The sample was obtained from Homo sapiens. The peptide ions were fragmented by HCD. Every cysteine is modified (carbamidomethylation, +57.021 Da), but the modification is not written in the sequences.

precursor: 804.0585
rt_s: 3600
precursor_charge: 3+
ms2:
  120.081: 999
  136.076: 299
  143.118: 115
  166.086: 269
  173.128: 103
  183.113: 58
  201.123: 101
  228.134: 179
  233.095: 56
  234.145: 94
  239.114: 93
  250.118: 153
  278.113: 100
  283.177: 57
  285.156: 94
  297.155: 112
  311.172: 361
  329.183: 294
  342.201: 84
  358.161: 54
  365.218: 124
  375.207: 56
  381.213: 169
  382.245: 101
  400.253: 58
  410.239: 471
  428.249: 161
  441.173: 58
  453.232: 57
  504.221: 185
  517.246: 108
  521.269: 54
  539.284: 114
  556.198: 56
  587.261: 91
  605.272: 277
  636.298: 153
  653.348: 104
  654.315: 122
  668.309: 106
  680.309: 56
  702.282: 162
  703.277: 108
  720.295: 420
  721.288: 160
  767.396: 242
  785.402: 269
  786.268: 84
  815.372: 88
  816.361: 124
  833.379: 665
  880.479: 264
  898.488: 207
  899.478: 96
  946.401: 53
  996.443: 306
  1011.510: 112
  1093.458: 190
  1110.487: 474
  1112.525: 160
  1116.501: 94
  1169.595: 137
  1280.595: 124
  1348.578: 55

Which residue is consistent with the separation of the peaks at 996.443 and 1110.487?
The separation is 114.044, consistent with asparagine (N) at residue mass 114.043.

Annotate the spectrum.
immonium F = 120.081; immonium Y = 136.076; y(1) = 166.086; internal-TV-CO = 173.128; internal-TV-H2O = 183.113; internal-TV = 201.123; b(3) = 228.134; internal-MT = 233.095; internal-TH = 239.114; internal-NY-CO = 250.118; internal-NY = 278.113; internal-GIN = 285.156; b(4)-H2O = 311.172; b(4) = 329.183; internal-DLI = 342.201; internal-EDL = 358.161; a(5) = 400.253; b(5)-H2O = 410.239; b(5) = 428.249; internal-DTHS = 441.173; y(4) = 504.221; b(6)-H2O = 539.284; y(5)-H2O = 587.261; y(5) = 605.272; b(7)-H2O = 654.315; y(6)-H2O = 702.282; y(6)-NH3 = 703.277; y(6) = 720.295; b(8)-H2O = 767.396; b(8) = 785.402; y(7)-H2O = 815.372; y(7)-NH3 = 816.361; y(7) = 833.379; b(9)-H2O = 880.479; b(9) = 898.488; y(8) = 996.443; b(10)-H2O = 1011.510; y(9)-NH3 = 1093.458; y(9) = 1110.487; b(12)-H2O = 1169.595; y(11) = 1280.595

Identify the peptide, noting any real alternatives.
GGLTVEDLIMTGINYLDTHSNF
Posterior probability: 99%

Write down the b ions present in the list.
b3, b4, b5, b8 and b9.

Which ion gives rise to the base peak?
The ion immonium F gives the peak at m/z 120.081; it corresponds to the immonium ion of phenylalanine.

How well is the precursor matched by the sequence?
Taking 804.0580 as the calculated m/z, the error equals +0.6 ppm.